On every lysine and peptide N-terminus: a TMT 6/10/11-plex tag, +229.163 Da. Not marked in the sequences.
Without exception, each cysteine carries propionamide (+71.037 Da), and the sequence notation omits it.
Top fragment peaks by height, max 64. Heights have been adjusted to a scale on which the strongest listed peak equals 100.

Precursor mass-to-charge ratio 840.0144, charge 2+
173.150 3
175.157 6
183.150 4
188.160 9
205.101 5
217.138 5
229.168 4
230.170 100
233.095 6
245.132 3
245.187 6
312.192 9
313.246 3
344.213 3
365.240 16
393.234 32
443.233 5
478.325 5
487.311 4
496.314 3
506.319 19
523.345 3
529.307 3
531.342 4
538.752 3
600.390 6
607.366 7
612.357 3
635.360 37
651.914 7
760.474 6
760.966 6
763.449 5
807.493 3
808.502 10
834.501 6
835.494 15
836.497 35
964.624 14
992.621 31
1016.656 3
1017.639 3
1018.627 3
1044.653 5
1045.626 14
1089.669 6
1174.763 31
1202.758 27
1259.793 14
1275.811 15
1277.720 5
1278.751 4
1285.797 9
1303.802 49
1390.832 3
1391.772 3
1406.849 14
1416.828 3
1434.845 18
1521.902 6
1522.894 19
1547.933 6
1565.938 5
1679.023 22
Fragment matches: 230.17: tag ion, 245.19: y_2, 312.19: PIT internal, 365.24: a_1, 393.23: b_1, 443.23: PITM internal, 478.33: a_2, 506.32: b_2, 600.39: LEK internal, 607.37: a_3, 635.36: b_3, 964.62: a_4, 992.62: b_4, 1089.67: b_5, 1174.76: a_6, 1202.76: b_6, 1275.81: a_7, 1285.80: b_7-H2O, 1303.80: b_7, 1406.85: a_8, 1416.83: b_8-H2O, 1434.85: b_8, 1547.93: b_9, 1679.02: p
Peptide candidates:
  YLEKPITMLL	high
Molecular formula: C74[13C]8H137N13[15N]2O19S | Share of listed intensity explained: 65% | From protein: Dihydrolipoyllysine-residue acetyltransferase component of pyruvate dehydrogenase complex, mitochondrial (Dlat, Q8BMF4) | Position in protein: 633-642 | Species: Mus musculus | Order not shown by the fragments: none

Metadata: Origin (species): Mus musculus. Myelin purified from brain by sucrose gradient; acetone precipitation, DTT reduction, acrylamide alkylation, trypsin digestion, TMTsixplex labelling, OFFGEL fractionation (12 fractions), StageTip desalting; Easy-nLC C18 60 min gradient, Orbitrap Velos HCD top10. Sample conditions: material: brain myelin; mixed conditions: wild type and FA2H knockout at 6, 13 and 17 months. Digestion of the proteins employed trypsin. The instrument was LTQ Orbitrap Velos. Note that fragments of known charge are reported as if singly charged.